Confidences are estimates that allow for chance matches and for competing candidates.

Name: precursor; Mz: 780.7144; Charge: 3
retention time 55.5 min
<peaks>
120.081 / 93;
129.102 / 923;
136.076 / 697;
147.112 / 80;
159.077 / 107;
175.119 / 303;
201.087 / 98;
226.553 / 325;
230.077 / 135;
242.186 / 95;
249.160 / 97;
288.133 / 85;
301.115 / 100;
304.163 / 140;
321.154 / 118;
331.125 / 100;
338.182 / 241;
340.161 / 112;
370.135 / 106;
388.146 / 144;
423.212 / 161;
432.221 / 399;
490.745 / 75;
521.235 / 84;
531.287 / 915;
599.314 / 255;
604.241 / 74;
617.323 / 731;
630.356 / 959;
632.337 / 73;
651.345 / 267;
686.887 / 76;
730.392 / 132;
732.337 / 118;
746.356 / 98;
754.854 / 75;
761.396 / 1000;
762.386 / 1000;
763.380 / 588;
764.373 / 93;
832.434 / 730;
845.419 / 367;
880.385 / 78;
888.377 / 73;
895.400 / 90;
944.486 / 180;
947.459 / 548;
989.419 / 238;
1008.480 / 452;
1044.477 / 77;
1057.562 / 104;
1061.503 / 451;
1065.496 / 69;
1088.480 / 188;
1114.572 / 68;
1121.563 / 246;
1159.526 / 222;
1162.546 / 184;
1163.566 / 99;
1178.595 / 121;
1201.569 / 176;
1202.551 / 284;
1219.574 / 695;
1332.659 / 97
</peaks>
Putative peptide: IKGAGGM[+15.9949]VDYLGTNDAMVVQER 99%
Elemental formula: C98H162N28O34S2 | Monoisotopic mass: 2339.1250 Da | Cleavages seen: 15 of 21 | Taxon: Fervidobacterium pennivorans | Residues whose order the peaks leave open: I1-K2, G3-V8
Fragment ions:
immonium Y	136.08
int. GT	159.08
y1	175.12
int. ND	230.08
b2	242.19
int. NDA	301.12
y2	304.16
int. TND	331.13
int. GTND	388.15
b9^2+	423.21
y3	432.22
y4	531.29
y5	630.36
b8	730.39
b15^2+	754.85
y6	761.40
y7	832.43
b9	845.42
b10-64	944.49
y8	947.46
b10	1008.48
y9-17	1044.48
b11-64	1057.56
y9	1061.50
b11	1121.56
y10	1162.55
b12	1178.60
y11-18	1201.57
y11-17	1202.55
y11	1219.57
y12	1332.66

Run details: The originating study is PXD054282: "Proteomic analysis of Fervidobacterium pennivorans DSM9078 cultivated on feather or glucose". Organism of origin: Fervidobacterium pennivorans DSM 9078. Recorded for this sample: strain: DSM 9078; genome: CP003260. Proteins were digested with trypsin. The peptides were measured on Orbitrap Exploris 480.